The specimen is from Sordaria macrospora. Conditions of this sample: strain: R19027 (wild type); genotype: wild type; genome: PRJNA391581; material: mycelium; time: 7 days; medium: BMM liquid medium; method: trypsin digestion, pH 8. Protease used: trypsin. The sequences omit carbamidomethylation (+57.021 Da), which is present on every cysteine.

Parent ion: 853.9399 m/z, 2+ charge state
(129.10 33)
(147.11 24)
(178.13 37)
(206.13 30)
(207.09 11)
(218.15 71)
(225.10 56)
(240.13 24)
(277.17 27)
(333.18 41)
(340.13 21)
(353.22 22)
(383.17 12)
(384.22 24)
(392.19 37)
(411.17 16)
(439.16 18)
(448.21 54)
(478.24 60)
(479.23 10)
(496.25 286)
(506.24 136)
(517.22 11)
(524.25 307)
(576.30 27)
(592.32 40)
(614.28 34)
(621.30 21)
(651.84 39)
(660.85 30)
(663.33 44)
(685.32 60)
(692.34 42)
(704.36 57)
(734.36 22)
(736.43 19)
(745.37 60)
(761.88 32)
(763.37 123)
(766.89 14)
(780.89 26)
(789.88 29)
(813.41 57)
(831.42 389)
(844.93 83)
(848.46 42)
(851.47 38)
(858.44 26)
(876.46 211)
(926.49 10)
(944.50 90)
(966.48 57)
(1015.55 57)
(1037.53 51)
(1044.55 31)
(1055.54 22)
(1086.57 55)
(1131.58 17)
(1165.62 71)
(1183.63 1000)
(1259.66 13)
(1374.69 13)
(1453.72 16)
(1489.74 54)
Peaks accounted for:
ion	m/z
y1	147.11
y2	218.15
y3	333.18
y4	448.21
y5	576.30
y6	663.33
y7	734.36
y8	831.42
y9	944.50
y10	1015.55
y11	1086.57
y12	1183.63
y12++	592.32
y13++	660.85
y14++	704.36
y15++	761.88
b5	524.25
b6	621.30
b7	692.34
b8	763.37
b9	876.46
b11	1044.55
b12	1131.58
b13	1259.66
b14	1374.69
b15	1489.74
b15++	745.37
b16++	780.89
y1-H2O	129.10
y8-H2O	813.41
y9-H2O	926.49
y12-H2O	1165.62
y13-H2O++	651.84
b5-H2O	506.24
b9-H2O	858.44
a5	496.25
a9	848.46
prec-H2O++	844.93
SH-H2O internal	207.09
SH internal	225.10
PAA internal	240.13
DSH internal	340.13
PAAL internal	353.22
PASK internal	384.22
ADSH internal	411.17
PASKDD internal	614.28
Shortlist:
  LADSHPAALPASKDDAK	near certain
Elemental formula: C73H119N21O26
Share of listed intensity explained: 88%
Measured neutral mass: 1705.865 Da